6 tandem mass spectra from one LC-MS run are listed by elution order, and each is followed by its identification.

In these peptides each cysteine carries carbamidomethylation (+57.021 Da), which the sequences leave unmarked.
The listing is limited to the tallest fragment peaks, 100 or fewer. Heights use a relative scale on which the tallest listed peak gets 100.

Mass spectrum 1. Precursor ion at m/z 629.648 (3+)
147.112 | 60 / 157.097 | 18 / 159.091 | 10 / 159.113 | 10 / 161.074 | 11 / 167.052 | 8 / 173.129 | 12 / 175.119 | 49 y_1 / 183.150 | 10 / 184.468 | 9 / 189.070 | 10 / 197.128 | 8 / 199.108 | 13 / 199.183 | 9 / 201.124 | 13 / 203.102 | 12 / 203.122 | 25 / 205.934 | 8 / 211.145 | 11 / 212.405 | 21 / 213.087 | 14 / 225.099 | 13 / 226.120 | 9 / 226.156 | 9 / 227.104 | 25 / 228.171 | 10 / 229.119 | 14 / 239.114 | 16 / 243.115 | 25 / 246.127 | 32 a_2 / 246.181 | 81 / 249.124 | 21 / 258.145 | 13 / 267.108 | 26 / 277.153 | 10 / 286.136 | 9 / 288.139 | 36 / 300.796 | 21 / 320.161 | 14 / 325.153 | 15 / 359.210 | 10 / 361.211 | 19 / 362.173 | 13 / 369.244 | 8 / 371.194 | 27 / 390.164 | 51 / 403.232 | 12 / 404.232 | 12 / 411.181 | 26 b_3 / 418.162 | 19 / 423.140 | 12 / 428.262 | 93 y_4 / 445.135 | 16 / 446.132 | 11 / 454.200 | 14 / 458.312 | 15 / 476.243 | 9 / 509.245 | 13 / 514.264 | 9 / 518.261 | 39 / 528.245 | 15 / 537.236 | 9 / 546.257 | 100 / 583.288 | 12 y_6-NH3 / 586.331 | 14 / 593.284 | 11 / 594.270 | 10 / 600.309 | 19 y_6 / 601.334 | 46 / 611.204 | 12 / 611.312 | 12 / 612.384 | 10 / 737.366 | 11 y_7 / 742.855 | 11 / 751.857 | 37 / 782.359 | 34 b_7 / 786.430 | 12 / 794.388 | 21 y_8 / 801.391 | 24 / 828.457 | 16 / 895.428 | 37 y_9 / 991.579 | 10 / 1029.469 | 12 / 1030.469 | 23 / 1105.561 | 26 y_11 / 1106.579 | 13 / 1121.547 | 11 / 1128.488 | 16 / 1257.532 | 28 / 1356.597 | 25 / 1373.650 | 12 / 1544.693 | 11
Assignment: CLHSVGQPLTGHGDPVGR
Posterior probability: 90%
Other contenders: none

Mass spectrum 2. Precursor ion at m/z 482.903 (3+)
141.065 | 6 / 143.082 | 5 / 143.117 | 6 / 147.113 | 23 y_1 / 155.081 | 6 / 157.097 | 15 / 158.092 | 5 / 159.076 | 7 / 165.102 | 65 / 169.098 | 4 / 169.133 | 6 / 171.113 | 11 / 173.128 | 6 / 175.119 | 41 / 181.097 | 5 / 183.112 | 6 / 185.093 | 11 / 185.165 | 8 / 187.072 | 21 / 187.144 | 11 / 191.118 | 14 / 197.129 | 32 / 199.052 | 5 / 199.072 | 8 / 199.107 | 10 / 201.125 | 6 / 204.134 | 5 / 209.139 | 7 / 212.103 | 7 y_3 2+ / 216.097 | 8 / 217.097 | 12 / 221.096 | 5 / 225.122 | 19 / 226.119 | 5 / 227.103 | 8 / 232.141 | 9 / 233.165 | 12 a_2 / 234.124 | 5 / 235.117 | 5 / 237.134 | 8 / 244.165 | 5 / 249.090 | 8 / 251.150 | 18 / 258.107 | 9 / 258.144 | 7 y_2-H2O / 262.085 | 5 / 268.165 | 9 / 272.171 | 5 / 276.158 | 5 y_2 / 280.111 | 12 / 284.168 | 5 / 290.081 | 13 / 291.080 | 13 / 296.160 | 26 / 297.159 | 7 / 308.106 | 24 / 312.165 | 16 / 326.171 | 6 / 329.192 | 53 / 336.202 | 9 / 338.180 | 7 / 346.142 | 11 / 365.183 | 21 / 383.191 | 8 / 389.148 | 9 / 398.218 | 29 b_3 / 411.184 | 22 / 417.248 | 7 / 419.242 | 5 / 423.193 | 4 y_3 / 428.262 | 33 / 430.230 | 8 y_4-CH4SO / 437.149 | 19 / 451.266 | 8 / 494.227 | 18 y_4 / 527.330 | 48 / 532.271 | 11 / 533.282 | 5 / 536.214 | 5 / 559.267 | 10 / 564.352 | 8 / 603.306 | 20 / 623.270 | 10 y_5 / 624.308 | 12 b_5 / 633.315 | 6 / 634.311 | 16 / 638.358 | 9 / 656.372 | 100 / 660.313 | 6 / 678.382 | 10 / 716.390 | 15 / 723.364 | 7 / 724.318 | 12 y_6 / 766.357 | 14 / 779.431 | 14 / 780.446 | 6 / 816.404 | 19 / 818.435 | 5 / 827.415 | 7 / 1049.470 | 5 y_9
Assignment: FLHPEVTEAM(+15.99)EK
Posterior probability: 90%
Other contenders: none
Probable co-eluting peptide: FCEVVPGR, charge 2, m/z 482.24; its peaks: y_1 175.119, y_2 232.141, b_2 308.106, y_3 329.192, y_4 428.262, b_3 437.149, y_5 527.330, b_4 536.214, y_6 656.372, y_7 816.404

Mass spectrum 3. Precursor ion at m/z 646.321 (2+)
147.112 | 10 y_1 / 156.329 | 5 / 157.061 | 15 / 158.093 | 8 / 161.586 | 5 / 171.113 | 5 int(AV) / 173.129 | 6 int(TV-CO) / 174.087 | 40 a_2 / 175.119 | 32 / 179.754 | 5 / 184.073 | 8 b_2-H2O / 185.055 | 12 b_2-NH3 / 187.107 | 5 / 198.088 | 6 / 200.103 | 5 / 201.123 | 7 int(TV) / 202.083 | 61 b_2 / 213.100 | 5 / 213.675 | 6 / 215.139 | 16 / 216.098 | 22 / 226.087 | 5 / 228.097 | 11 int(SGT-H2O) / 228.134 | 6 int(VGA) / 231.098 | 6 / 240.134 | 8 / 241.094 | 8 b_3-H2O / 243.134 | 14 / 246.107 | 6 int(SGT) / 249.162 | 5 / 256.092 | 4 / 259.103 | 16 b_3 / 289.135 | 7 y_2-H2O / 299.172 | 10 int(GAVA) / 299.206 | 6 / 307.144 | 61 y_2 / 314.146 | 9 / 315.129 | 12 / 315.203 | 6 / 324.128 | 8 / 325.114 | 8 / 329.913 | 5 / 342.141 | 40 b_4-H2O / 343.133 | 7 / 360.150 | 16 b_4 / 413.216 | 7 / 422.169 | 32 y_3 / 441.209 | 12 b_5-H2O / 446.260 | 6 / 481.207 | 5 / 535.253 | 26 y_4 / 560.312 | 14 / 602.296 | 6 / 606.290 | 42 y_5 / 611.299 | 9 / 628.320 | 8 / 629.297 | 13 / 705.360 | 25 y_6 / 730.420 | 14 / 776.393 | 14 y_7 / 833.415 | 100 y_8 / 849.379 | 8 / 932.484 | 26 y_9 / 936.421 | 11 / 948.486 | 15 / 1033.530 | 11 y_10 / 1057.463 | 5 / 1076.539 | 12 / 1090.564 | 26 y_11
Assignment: NSGTVGAVALDCK
Posterior probability: 99%
Other contenders: none

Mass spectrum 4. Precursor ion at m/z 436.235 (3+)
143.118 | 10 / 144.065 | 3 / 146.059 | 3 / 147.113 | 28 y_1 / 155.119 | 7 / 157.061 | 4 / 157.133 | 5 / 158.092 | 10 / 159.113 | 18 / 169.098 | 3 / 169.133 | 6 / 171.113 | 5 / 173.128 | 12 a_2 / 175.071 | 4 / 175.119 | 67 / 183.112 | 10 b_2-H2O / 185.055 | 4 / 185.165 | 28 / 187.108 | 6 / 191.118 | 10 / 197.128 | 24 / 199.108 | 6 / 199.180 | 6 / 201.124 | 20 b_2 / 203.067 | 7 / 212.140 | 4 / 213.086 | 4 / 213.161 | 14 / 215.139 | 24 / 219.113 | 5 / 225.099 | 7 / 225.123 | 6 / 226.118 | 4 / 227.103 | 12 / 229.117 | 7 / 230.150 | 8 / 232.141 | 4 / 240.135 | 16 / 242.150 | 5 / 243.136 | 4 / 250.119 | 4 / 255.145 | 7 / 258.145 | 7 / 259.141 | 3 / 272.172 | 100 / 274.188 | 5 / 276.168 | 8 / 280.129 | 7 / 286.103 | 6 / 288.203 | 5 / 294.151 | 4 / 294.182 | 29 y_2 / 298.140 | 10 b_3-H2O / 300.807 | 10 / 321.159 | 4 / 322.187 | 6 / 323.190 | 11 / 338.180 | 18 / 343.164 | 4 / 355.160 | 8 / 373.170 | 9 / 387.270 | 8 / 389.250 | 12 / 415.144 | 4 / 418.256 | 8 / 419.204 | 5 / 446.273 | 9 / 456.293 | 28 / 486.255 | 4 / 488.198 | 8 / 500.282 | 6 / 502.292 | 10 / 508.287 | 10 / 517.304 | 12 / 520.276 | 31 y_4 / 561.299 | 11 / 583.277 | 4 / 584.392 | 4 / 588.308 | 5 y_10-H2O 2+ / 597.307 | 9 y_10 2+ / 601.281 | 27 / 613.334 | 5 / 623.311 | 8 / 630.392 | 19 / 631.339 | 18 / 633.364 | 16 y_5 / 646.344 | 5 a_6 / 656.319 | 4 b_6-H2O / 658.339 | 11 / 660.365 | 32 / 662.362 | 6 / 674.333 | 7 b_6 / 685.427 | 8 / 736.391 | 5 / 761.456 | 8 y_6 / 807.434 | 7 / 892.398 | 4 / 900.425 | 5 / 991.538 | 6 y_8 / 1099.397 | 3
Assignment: ISDTEKLPEFK
Posterior probability: 99%
Other contenders: none

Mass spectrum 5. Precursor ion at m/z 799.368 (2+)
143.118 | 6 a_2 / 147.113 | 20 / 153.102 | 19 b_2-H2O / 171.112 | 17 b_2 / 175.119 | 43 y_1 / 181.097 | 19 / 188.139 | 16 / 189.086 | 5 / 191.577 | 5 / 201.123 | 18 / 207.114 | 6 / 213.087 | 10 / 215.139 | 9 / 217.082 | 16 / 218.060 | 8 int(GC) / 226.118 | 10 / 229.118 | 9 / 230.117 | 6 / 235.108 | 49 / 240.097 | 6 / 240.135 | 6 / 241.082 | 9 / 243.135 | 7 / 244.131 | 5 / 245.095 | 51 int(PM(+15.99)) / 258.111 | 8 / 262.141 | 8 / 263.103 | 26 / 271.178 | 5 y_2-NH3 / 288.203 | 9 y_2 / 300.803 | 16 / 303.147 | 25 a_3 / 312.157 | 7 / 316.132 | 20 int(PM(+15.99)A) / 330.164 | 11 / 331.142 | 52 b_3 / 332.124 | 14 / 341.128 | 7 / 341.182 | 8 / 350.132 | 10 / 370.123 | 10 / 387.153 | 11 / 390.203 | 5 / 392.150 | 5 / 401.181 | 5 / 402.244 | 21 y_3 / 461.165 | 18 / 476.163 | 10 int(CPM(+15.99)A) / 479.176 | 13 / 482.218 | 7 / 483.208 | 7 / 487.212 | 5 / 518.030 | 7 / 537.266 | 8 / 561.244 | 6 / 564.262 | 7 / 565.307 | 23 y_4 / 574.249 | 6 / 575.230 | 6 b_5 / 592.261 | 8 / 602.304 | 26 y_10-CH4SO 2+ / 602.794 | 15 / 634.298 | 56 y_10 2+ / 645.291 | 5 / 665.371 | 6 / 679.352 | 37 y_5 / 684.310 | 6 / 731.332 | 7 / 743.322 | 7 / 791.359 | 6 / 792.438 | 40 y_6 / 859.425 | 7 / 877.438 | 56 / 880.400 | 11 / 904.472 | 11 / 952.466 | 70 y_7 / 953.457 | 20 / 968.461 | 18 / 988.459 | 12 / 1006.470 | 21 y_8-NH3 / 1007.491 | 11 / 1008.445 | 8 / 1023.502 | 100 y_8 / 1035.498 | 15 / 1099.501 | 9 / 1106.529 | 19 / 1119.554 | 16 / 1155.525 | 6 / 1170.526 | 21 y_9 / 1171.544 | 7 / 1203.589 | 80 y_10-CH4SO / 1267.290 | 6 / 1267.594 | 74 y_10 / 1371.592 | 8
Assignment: LGCPM(+15.99)ACLNYNIR
Posterior probability: 99%
Other contenders: none
Probable co-eluting peptide: DISEFQHEEFYR, charge 2, m/z 800.36; its peaks: b_2 229.118, b_5 592.261, y_7 1008.445, y_8 1155.525, y_10 1371.592

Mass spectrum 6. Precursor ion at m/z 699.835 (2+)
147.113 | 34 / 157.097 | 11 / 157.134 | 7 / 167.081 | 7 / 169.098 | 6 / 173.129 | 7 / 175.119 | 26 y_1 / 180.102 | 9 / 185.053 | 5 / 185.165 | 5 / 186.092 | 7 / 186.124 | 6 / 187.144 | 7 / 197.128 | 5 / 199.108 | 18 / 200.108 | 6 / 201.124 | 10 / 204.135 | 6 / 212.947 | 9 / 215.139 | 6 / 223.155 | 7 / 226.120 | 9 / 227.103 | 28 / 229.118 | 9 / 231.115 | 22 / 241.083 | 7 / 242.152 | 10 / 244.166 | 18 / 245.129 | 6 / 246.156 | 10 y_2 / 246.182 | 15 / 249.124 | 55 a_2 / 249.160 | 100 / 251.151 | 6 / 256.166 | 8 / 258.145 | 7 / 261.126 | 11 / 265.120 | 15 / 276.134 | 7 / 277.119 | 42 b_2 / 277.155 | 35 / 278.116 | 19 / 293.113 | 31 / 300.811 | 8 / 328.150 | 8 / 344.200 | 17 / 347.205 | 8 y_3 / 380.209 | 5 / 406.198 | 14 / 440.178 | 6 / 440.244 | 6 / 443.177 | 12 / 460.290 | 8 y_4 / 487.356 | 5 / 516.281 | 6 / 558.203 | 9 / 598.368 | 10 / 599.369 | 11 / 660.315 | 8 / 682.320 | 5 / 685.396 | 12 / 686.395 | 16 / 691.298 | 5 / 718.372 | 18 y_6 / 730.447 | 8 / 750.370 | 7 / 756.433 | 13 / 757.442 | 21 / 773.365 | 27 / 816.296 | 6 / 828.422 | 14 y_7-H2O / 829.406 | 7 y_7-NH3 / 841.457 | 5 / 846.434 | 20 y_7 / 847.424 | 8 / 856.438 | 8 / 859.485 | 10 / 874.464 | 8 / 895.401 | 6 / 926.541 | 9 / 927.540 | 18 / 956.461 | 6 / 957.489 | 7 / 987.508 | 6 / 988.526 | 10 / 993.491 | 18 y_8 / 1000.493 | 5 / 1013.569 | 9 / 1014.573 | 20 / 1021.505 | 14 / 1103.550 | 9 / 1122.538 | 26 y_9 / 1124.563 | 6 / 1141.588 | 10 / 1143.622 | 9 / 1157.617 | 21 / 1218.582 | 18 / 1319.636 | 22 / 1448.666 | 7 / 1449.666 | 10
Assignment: FEEFQEELTAR
Posterior probability: 90%
Other contenders: none
Probable co-eluting peptide: IYEFPETDDEEENKLVK, charge 3, m/z 700.00; its peaks: y_1 147.113, y_2 246.182, b_2 277.155, b_3 406.198, y_6 730.447, y_7 859.485, y_8 988.526, y_10 1218.582, y_11 1319.636

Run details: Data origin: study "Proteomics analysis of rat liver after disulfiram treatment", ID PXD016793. The origin of the sample is Rattus norvegicus. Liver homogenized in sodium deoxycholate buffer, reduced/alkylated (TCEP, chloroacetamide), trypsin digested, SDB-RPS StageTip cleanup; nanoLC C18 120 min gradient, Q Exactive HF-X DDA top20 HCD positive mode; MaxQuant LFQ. Sample details: strain: Sprague-Dawley; material: liver; treatment: none (standard diet alone); dose: 0 mg/kg body weight; medium: standard diet; time: 12 weeks. Proteolysis: trypsin. Fragmentation was carried out by HCD.